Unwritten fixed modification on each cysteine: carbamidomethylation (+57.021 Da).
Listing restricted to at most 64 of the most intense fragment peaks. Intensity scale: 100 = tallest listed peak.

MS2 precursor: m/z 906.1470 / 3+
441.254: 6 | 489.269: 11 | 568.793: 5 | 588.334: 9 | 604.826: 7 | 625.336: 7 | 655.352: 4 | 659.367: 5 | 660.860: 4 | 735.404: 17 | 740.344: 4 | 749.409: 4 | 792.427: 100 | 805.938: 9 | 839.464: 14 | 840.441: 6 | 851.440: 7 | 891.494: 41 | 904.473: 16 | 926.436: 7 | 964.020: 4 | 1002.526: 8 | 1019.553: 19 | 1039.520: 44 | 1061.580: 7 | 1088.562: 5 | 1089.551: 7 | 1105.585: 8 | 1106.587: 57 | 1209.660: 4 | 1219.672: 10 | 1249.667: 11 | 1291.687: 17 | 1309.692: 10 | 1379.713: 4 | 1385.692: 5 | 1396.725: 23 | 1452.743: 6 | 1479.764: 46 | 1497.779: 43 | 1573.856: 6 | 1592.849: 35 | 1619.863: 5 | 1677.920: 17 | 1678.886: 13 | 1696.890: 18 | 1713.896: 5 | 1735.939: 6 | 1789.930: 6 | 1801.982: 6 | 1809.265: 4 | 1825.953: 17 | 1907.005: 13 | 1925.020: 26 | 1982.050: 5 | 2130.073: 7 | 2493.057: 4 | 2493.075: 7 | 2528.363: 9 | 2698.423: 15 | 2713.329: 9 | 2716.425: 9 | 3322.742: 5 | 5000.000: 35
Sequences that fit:
#1 STPEFNHLIPLFTISQVGFVNDLK (confidence 0.99)
Formula: C127H194N30O36 | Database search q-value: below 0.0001 | Precursor neutral mass: 2715.419 Da
Fragment assignments: 489.27 is y4, 568.79 is b10^2+, 588.33 is y5, 625.34 is b11^2+, 660.86 is y12^2+, 735.40 is y6, 792.43 is y7, 805.94 is b14^2+, 839.46 is y15^2+, 840.44 is b15-18^2+, 891.49 is y8, 904.47 is b16-18^2+, 926.44 is b8, 1002.53 is y9-17, 1019.55 is y9, 1039.52 is b9, 1088.56 is y10-18, 1089.55 is y10-17, 1105.59 is b20-18^2+, 1106.59 is y10, 1219.67 is y11, 1249.67 is b11, 1379.71 is b12-17, 1396.73 is b12, 1479.76 is b13-18, 1497.78 is b13, 1592.85 is b14-18, 1677.92 is y15, 1825.95 is b16, 1907.01 is b17-18, 1925.02 is b17, 1982.05 is b18, 2528.36 is y22, 2716.43 is parent

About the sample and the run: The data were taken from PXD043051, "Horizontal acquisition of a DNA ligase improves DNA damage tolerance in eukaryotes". Sample origin: Adineta vaga. Sample details: material: whole animal soluble protein extract. For digestion, trypsin was used. Tandem mass spectra were obtained on timsTOF Pro.